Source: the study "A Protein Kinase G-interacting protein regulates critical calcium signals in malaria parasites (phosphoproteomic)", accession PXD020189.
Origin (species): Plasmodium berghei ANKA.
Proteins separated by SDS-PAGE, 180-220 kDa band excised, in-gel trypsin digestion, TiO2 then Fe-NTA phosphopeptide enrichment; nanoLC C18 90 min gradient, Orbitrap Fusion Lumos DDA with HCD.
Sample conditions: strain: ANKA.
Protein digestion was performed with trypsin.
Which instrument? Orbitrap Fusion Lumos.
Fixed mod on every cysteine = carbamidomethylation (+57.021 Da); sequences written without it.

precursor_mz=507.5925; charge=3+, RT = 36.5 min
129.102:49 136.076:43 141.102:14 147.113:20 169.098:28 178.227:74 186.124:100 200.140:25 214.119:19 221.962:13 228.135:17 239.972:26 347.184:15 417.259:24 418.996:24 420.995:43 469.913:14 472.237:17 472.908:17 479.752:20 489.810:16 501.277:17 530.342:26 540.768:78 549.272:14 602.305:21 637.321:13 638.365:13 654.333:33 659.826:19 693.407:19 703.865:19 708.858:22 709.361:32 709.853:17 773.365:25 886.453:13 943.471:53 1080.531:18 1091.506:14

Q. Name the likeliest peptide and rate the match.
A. NVNIHGLSHECIK
Conf.: near certain

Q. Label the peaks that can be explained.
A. 129.102 [y(1)-H2O+], 147.113 [y(1)+], 186.124 [a(2)+], 214.119 [b(2)+], 472.237 [y(8)++], 540.768 [y(9)++], 549.272 [y(4)+], 654.333 [y(11)++], 703.865 [y(12)++], 773.365 [y(6)+], 886.453 [y(7)+], 943.471 [y(8)+], 1080.531 [y(9)+]

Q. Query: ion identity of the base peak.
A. m/z 186.124 corresponds to a(2)+, i.e. the first 2 residues (NV), charge 1+, minus CO.

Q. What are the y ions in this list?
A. y1, y4, y6, y7, y8, y9, y11 and y12.

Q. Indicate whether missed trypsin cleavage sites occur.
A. No missed sites.

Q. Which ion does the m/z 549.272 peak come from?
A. At m/z 549.272: y(4)+, corresponding to the last 4 residues (ECIK), charge 1+.